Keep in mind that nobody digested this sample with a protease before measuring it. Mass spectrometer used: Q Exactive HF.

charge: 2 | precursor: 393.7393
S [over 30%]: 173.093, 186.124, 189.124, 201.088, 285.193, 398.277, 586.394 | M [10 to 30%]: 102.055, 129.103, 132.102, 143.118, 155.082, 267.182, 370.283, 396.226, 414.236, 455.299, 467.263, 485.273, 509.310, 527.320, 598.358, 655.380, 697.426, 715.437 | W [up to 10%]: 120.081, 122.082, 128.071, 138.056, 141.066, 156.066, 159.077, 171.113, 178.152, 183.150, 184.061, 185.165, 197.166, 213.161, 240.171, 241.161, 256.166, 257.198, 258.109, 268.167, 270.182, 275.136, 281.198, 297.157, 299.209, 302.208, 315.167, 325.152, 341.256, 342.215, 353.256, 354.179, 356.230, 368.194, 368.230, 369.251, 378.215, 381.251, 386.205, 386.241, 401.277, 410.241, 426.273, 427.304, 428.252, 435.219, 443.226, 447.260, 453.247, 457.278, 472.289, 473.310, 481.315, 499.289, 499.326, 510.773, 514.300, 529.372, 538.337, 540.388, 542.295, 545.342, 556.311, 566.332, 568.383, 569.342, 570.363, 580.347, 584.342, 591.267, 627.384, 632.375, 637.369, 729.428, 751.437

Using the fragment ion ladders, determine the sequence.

The precursor ion (m/z 393.7393, charge 2+) has a neutral mass of 785.464 Da.

y series (read from the C-terminus; start 19.018, water plus a proton):
y1 132.102: +113.084 = L/I
y2 189.124: +57.022 = G
y3 302.208: +113.084 = L/I
y4 401.277: +99.069 = V
y5 529.372: +128.095 = K
y6 586.394: +57.022 = G
y7 715.437: +129.043 = E
Taking the last y ion from MH+ leaves 71.03 = A

b ladder from the N-terminus, baseline proton = 1.007:
b2 201.088: +200.081 = a gap that may be A + E, or C + P (this step gives no order)
b3 258.109: +57.021 = G
b4 386.205: +128.096 = K
b5 485.273: +99.068 = V
b6 598.358: +113.085 = L/I
b7 655.380: +57.022 = G
End of the b ladder to MH+ - H2O: 113.08 = L/I

Result: AEGKVIGL, 785.465 Da (calculated). Note that the steps do not separate L from I.

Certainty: very high, 99%
Interpreted peaks: y1 (132.102), y2 (189.124), y3 (302.208), y4 (401.277), y5 (529.372), y6 (586.394), y7 (715.437), b2 (201.088), b3 (258.109), b4 (386.205), b5 (485.273), b6 (598.358), b7 (655.380), y2-H2O (171.113), y7-H2O (697.426), b4-H2O (368.194), b5-H2O (467.263), b6-H2O (580.347), b7-H2O (637.369), a2 (173.093), a5 (457.278), a6 (570.363), a7 (627.384), int. VI-CO (185.165), int. GK (186.124), int. VI (213.161), int. VIG (270.182), int. GKV (285.193), int. EGK-H2O (297.157), int. EGK (315.167), int. KVI (341.256), int. GKVI (398.277), int. EGKV (414.236), Imm-E (102.055)